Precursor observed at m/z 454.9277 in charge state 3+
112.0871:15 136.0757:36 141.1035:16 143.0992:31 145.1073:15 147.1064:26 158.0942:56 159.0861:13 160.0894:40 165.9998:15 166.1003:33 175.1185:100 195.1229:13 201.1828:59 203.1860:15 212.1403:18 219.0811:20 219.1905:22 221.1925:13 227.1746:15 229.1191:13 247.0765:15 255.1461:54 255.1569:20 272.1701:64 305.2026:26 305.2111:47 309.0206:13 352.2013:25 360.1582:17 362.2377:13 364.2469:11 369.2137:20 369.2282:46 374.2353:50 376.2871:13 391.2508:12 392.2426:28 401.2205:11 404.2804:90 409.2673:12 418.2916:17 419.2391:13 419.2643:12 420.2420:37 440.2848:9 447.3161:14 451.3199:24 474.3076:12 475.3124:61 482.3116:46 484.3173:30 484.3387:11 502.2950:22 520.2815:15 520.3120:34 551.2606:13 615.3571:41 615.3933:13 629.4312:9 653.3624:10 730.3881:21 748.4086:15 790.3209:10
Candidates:
  (itraq8)-SQIDMLVPR (prob. 0.99)
Modifications: an iTRAQ 8-plex tag on the N-terminus
Matched intensity: 31%
Identified fragments: y1 = 175.12 | y2 = 272.17 | y1-17 = 158.09 | y2-17 = 255.15 | tag ion = 305.21 | y5 = 615.36 | y4 = 484.32 | b1 = 392.24 | b2-18 = 502.30 | y6 = 730.39 | int IDM = 360.16 | b4 = 748.41 | immonium R-17 = 112.09 | a1 = 364.25

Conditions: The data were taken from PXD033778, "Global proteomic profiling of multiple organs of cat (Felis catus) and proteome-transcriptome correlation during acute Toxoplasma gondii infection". The biological material was derived from Felis catus. The protease here was trypsin. Instrument used: TripleTOF 5600.